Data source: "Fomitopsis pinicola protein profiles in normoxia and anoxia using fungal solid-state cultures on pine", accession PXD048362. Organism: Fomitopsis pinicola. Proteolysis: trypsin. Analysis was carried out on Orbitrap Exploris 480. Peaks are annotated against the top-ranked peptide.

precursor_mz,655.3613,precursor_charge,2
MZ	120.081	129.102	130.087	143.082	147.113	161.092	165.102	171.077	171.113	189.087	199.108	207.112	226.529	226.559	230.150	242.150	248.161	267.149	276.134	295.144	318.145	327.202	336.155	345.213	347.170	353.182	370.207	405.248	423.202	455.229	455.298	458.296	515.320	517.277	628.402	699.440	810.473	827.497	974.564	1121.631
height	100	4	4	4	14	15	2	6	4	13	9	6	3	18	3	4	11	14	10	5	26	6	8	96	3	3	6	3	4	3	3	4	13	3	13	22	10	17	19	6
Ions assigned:
120.081 imm F
129.102 y1-18
130.087 y1-17
147.113 y1
161.092 a2
171.077 b2-18
171.113 internal LG
189.087 b2
199.108 internal PT
230.150 y2-18
242.150 internal ALG
248.161 y2
267.149 internal FF-28
276.134 internal FQ
295.144 internal FF
318.145 b3-18
327.202 y3-18
336.155 b3
345.213 y3
347.170 internal FQA
370.207 internal QALG
405.248 y8-18^2
423.202 internal FFQ
458.296 y4
515.320 y5
628.402 y6
699.440 y7
810.473 y8-17
827.497 y8
974.564 y9
1121.631 y10
Ranking:
1. TSFFQALGIPTK: 99%
Mods: none; Formula: C62H96N14O17; Error: +0.2 ppm; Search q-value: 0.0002; Measured neutral mass: 1308.708 Da; Stretches of unproven order: T1-S2